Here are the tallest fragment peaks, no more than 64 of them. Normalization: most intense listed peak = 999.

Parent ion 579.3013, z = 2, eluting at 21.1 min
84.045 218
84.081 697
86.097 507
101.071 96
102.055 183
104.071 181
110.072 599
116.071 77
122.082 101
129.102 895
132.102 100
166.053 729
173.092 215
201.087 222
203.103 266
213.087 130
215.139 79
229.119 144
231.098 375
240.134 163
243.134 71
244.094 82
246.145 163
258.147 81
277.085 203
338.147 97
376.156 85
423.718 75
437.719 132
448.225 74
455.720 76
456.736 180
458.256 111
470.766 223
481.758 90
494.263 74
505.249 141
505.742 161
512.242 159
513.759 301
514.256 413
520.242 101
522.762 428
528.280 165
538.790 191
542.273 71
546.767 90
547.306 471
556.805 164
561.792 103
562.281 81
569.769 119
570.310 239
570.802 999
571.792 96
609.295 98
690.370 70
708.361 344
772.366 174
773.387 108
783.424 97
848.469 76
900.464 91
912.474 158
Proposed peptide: KEKM(ox)IHENL, 99%
PTMs: oxidation on M4
Intensity explained: 35%
Bonds covered: 6 of 8
Precursor neutral mass: 1156.588 Da
Assigned peaks: 84.045 [imm. E-H2O]; 84.081 [imm. K-NH3]; 86.097 [imm. L/I]; 102.055 [imm. E]; 110.072 [imm. H]; 132.102 [y1+]; 229.119 [y2-NH3+]; 240.134 [b2-H2O+]; 246.145 [y2+]; 258.147 [b2+]; 448.225 [b7-NH3++]; 456.736 [b7++]; 505.249 [b8-NH3++]; 512.242 [y4+]; 513.759 [b8++]; 547.306 [parent-CH4SO++]; 772.366 [y6+]; 783.424 [b6+]; 848.469 [b7-CH4SO+]; 900.464 [y7+]; 912.474 [b7+]

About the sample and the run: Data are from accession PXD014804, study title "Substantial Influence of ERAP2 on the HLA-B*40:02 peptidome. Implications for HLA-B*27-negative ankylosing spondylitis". The biological source of the sample is Homo sapiens. HLA class I peptides immunopurified from 1x10^9 cells with W6/32 antibody, eluted with 1% TFA, 5 kDa filtered; Reprosil C18-Aqua capillary column, 180 min 7-40% acetonitrile gradient, Q Exactive Plus data-dependent MS/MS. The sample: strain: HMy2.C1R transfected with HLA-B*40:02; material: B lymphoblastoid cells; extract: HLA class I-bound peptides (W6/32 immunoaffinity, acid elution). Keep in mind that nobody digested this sample with a protease before measuring it. Fragmentation by HCD.